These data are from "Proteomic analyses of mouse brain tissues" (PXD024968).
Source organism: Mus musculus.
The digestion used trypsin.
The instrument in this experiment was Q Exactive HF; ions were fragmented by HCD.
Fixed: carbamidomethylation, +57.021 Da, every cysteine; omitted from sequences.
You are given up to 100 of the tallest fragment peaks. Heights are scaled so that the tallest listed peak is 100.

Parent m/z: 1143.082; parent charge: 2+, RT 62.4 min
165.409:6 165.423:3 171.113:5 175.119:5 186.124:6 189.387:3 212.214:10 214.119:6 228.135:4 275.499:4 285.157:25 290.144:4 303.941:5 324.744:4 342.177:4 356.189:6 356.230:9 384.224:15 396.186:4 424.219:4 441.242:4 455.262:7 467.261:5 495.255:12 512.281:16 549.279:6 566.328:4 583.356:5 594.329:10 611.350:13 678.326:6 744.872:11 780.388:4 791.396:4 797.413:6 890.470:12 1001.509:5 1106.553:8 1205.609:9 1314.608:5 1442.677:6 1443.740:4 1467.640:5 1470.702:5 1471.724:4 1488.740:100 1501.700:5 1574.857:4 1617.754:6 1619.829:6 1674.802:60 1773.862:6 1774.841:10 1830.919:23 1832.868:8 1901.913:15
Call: AVNVAGVGEPGEVTDVIEMKDR, 0.99
Molecular formula: C96H161N27O35S
Monoisotopic mass: 2284.1369 Da
Matched intensity: 78%
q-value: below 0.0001
Protein: Titin (Ttn, A2ASS6)
Location: 18286-18307
Taxon: Mus musculus
Precursor neutral mass: 2284.149 Da
Residues the ladder does not order: A1-V2, P10-E12, T14-D15, M19-K20
Peak labels:
171.113  b2
175.119  y1
186.124  internal VN-CO
214.119  internal VN
228.135  internal VAG
285.157  b3
290.144  y2
342.177  internal NVAG
356.230  a4
384.224  b4
455.262  b5
495.255  b6-NH3
512.281  b6
549.279  y4
583.356  a7
594.329  b7-NH3
611.350  b7
678.326  y5
744.872  y13++
780.388  b9-NH3
791.396  y6
797.413  b9
890.470  y7
1106.553  y9
1205.609  y10
1470.702  y13-H2O
1471.724  y13-NH3
1488.740  y13
1617.754  y14
1674.802  y15
1773.862  y16
1830.919  y17
1901.913  y18